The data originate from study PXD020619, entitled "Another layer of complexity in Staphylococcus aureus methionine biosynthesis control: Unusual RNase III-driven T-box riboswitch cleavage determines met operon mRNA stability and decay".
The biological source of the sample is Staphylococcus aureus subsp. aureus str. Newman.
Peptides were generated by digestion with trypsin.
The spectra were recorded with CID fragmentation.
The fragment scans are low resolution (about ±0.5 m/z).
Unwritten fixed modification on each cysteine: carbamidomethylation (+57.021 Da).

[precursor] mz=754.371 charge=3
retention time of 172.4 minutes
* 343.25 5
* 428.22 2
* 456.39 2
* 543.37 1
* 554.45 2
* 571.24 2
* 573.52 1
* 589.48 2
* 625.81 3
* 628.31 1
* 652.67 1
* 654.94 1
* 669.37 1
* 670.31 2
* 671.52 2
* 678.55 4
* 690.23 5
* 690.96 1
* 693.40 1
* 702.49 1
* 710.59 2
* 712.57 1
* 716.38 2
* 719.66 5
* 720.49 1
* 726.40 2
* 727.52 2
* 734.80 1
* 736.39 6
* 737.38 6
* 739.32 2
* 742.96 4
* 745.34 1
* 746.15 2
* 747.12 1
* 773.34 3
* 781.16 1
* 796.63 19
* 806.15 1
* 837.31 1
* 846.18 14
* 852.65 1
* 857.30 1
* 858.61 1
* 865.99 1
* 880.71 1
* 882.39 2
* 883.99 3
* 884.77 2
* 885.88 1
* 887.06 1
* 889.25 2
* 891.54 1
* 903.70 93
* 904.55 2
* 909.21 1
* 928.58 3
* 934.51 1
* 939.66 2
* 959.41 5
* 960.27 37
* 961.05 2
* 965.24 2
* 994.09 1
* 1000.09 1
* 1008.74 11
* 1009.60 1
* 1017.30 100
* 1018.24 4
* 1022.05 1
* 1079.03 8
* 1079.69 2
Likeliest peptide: DLNIDVVLECTGFYTDK[+8.0142]DK[+8.0142]
ID confidence: very likely, 90%
Modified residues: a heavy SILAC label on K17 and a heavy SILAC label on K19 | Elemental formula: C86[13C]12H153N19[15N]4O35S | Calculated monoisotopic mass: 2260.0904 Da | Matched intensity: 69% | Cleavages seen: 8 of 18 | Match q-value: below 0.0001 | Measured neutral mass: 2260.091 Da | Order not shown by the fragments: D1-L2, V7-L8, C10-D16, K17-K19
Fragment ions: 625.81 y_10++; 690.23 y_11++; 796.63 y_13++; 846.18 y_14++; 903.70 y_15++; 960.27 y_16++; 1017.30 y_17++; 678.55 y_17+++; 343.25 b_3; 670.31 b_6; 928.58 b_16++